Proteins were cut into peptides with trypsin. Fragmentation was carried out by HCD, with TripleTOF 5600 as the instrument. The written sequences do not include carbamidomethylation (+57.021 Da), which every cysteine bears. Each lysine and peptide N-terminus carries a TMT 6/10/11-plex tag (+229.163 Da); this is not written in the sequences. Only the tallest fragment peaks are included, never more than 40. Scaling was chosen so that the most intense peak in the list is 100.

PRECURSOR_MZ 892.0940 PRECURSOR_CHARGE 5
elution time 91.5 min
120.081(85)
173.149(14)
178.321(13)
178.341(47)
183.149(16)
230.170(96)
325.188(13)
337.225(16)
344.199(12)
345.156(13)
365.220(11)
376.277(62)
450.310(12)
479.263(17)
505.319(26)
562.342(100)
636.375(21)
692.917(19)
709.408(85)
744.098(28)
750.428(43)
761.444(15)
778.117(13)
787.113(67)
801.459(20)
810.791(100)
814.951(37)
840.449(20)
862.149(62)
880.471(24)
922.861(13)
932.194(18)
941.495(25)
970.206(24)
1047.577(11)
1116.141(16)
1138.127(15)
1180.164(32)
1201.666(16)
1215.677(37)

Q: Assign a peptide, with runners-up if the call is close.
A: VNVKNEEIDEMIKEAPGPINFTVFLTMFGEK
Confidence in the match: confident, 99%
Other possibilities: nothing close

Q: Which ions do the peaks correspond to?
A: 562.342 = y3, 810.791 = b15+++, 230.170 = whole tag, 709.408 = y4, 120.081 = imm(F), 787.113 = b14+++, 862.149 = b17+++, 376.277 = y1, 750.428 = b9++, 814.951 = b10++, 1215.677 = b15++, 1180.164 = b14++, 744.098 = b13+++, 505.319 = y2, 941.495 = y6, 880.471 = b11++, 970.206 = b20+++, 636.375 = b7++, 840.449 = y5, 692.917 = b8++, 932.194 = b19+++, 479.263 = internal-PGPIN, 325.188 = internal-PIN, 450.310 = b4++, 365.220 = internal-PGPI